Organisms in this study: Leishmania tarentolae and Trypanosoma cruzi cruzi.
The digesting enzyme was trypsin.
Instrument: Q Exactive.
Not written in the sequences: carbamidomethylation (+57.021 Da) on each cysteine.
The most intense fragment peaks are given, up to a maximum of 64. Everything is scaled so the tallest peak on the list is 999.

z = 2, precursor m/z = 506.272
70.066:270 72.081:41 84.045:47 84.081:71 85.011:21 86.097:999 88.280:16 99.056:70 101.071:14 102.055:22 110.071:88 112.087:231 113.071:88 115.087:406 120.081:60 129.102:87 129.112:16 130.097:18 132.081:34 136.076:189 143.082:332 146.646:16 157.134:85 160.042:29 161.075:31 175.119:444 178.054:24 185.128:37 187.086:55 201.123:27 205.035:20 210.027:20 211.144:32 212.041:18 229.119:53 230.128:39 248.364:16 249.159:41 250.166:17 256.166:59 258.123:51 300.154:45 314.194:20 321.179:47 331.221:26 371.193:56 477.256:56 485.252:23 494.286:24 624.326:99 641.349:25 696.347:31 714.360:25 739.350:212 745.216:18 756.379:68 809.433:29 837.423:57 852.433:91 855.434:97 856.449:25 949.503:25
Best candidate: AALDFYRR
Confidence in the match: 0.99
Intensity explained: 71%
Bond coverage: 6 of 7
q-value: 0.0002
Protein: Uncharacterized protein (LtaPh_0301400, A0A640KCN9)
Position in protein: 199-206
Organism: Leishmania tarentolae
Stretches of unproven order: none
Identified fragments: 86.097 immonium L/I, 112.087 immonium R-NH3, 115.087 a2, 120.081 immonium F, 129.112 immonium R, 136.076 immonium Y, 143.082 b2, 157.134 internal AL-CO, 175.119 y1, 185.128 internal AL, 201.123 internal LD-CO, 229.119 internal LD, 256.166 b3, 300.154 internal ALD, 314.194 y2-NH3, 321.179 y4^2, 331.221 y2, 371.193 b4, 477.256 y3-NH3, 494.286 y3, 624.326 y4-NH3, 641.349 y4, 739.350 y5-NH3, 756.379 y5, 809.433 a7, 837.423 b7, 852.433 y6-NH3